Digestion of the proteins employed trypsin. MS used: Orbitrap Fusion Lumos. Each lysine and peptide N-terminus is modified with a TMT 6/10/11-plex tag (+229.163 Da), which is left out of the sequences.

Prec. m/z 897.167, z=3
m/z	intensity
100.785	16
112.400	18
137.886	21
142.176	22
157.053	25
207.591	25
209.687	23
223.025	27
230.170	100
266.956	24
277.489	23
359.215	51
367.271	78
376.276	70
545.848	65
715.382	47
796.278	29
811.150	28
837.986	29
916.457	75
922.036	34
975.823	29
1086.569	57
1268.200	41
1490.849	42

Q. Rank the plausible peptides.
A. EELNNSVAIADVDLEDKK
Reliability: 99%
Alternative assignments: -

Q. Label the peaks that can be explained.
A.
- 376.28: y1
- 367.27: y2(2+)
- 545.85: y5(2+)
- 1490.85: y9
- 837.99: y11(2+)
- 359.22: b1
- 715.38: b4
- 916.46: b6
- 1086.57: b8
- 922.04: y13-18(2+)
- 230.17: whole tag

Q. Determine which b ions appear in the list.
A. b1, b4, b6 and b8.

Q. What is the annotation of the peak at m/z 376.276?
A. You are looking at y1 at m/z 376.276, which corresponds to the last residue (K), charge 1+.

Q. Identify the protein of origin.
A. S1 RNA-binding domain-containing protein 1 (SRBD1, A0A8C0N4J0), residues 102 to 119 (not unique: other genes encoding it, 3).